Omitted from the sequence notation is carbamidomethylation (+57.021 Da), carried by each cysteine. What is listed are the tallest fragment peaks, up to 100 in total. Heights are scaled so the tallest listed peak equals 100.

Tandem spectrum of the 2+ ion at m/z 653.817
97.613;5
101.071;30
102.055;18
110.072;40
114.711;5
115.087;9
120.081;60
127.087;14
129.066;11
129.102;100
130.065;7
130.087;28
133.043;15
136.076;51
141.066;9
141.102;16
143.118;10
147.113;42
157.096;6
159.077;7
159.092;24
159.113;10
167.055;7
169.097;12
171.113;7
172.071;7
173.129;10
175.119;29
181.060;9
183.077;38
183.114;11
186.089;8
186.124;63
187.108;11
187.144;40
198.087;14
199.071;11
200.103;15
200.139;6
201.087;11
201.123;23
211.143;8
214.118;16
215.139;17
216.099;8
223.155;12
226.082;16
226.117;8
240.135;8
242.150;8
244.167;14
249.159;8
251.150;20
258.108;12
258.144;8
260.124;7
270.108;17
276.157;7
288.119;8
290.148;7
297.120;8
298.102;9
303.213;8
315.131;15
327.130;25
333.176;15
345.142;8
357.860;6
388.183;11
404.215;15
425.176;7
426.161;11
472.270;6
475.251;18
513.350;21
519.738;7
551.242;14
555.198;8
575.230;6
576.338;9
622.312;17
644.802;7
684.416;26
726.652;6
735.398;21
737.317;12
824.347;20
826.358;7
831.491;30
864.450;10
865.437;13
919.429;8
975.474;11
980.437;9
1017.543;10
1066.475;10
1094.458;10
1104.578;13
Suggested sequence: QDAQELFAAGEK
Match confidence: almost certain, 99%
Calculated monoisotopic mass: 1305.6201 Da | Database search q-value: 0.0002 | Source protein: Annexin (RRG08_038002, A0AAE1ACK3) | Protein positions: 985-996 | Taxon: Elysia crispata | Precursor neutral mass: 1305.619 Da | Residues the ladder does not order: Q1-A3
Ions assigned:
a1: 101.071
E immonium: 102.055
F immonium: 120.081
y1-H2O: 129.102
y1-NH3: 130.087
y1: 147.113
int(AAG): 200.103
a2: 216.099
b2-H2O: 226.082
int(AGE): 258.108
y2-H2O: 258.144
y2: 276.157
int(FAA): 290.148
b3-H2O: 297.120
b3-NH3: 298.102
b3: 315.131
y3: 333.176
y4: 404.215
b4-H2O: 425.176
b4-NH3: 426.161
y5: 475.251
b5-NH3: 555.198
y6: 622.312
p-H2O²⁺: 644.802
y7: 735.398
y8: 864.450
y9-NH3: 975.474

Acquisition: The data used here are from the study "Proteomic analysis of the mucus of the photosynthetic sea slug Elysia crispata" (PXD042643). Species: Elysia crispata. Experimental condition: material: mucus; time: adult. Proteins were subjected to digestion with trypsin. Instrument used: Q Exactive. Fragmentation used: HCD.